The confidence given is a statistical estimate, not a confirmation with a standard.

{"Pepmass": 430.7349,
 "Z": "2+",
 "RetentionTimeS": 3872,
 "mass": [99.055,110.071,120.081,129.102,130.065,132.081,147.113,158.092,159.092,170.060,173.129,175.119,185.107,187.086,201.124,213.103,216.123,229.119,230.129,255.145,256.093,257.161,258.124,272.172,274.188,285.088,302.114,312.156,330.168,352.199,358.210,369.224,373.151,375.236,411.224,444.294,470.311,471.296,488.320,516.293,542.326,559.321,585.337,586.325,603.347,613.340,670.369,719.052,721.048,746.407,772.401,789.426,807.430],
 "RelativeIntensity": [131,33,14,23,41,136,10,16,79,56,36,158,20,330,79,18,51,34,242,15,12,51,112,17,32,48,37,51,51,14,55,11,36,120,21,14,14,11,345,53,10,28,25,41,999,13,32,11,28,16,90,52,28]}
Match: AWDITVR - almost certain, 99%
Mods: none
Molecular formula: C39H61N11O11
Calculated monoisotopic mass: 859.4552 Da
Error: +0.1 ppm
Explained intensity: 69%
Source protein: Alpha-1,4 glucan phosphorylase (g.41785, A0A1B6EN98)
Position in protein: 365-371
Matched peaks: y1-NH3 at 158.092, immonium W at 159.092, int TV-CO at 173.129, y1 at 175.119, int TV at 201.124, int DI at 229.119, a2 at 230.129, y2-NH3 at 257.161, b2 at 258.124, y2 at 274.188, int WD at 302.114, int DIT-H2O at 312.156, int DIT at 330.168, y3-NH3 at 358.210, b3 at 373.151, y3 at 375.236, y4-H2O at 470.311, y4-NH3 at 471.296, y4 at 488.320, y5-H2O at 585.337, y5-NH3 at 586.325, y5 at 603.347, y6-NH3 at 772.401, y6 at 789.426

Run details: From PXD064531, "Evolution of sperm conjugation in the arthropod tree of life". Conditions of this sample: organism: Cuerna striata; material: spermatostyles (pooled from several males); extract: SDS-PAGE gel slice, in-gel tryptic digest; fraction: gel slice 3. Proteolysis: trypsin. MS instrument: Orbitrap Fusion Lumos.